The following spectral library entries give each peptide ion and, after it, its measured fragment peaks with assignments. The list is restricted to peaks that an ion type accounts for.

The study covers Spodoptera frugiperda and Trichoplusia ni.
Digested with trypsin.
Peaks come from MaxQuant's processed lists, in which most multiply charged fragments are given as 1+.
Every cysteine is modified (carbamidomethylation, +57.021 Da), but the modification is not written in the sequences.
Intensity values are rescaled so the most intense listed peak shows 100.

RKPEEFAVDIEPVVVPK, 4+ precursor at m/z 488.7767
120.081 9 imm F
129.102 2 y1-H2O
147.112 3 y1
244.166 23 y2
296.196 18 int. PVV
343.234 4 y3
395.267 11 int. PVVV
429.732 9 b7(2+)
442.302 5 y4
479.260 4 b8(2+)
541.368 3 y5
638.425 54 y6
640.340 3 b5
1072.543 100 b9
Probability: 99%

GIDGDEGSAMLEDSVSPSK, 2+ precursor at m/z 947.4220
129.103 11 y1-H2O
143.118 76 a2
171.112 17 b2
234.143 14 y2
286.142 13 b3
288.084 44 int. DGD
302.097 18 int. GDE
331.198 99 y3
418.228 100 y4
440.174 13 b5-H2O
458.183 13 b5
719.357 52 y7
784.323 15 b9-H2O
848.401 52 y8
961.486 69 y9
1092.527 89 y10
1163.572 68 y11
1250.588 46 y12
1307.605 79 y13
1551.666 18 y15
1608.729 17 y16
Probability: 99%

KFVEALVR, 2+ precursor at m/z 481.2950
120.081 8 imm F
158.091 2 y1-NH3
175.119 29 y1
274.188 5 y2
276.170 3 b2
387.268 4 y3
458.309 19 y4
472.787 11 precursor-NH3(2+)
587.352 35 y5
686.421 100 y6
833.487 89 y7
Probability: 99%

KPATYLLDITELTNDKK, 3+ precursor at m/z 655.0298
129.103 11 y1-H2O
130.086 2 y1-NH3
136.076 2 imm Y
147.113 3 y1
169.097 2 int. PA
197.128 2 int. IT-H2O
201.124 5 int. LD-CO
203.103 5 int. TE-CO
215.139 3 int. IT
226.154 3 b2
229.118 6 int. LD
231.098 6 int. TE
244.130 3 y4-NH3(2+)
270.146 4 int. PAT
275.208 16 y2
331.125 3 int. TND
342.201 3 int. LLD
390.236 4 y3
398.241 2 b4
424.235 2 y7(2+)
433.210 4 int. PATY
444.210 3 int. LTND
459.219 4 int. TNDK
504.276 11 y4
546.291 7 int. PATYL
561.305 16 b5
605.326 31 y5
659.378 4 int. PATYLL
674.391 38 b6
718.410 40 y6
787.474 16 b7
829.448 9 y7-H2O
847.454 38 y7
884.491 4 b8-H2O
885.477 13 b8-NH3
902.499 100 b8
930.488 4 y8-H2O
948.501 78 y8
1015.584 21 b9
1061.590 12 y9
1098.614 7 b10-H2O
1116.633 8 b10
1176.613 25 y10
1227.658 3 b11-H2O
1245.684 6 b11
1289.698 11 y11
1402.785 2 y12
1737.936 3 y15
1816.969 3 b16
1834.984 10 y16
Probability: 99%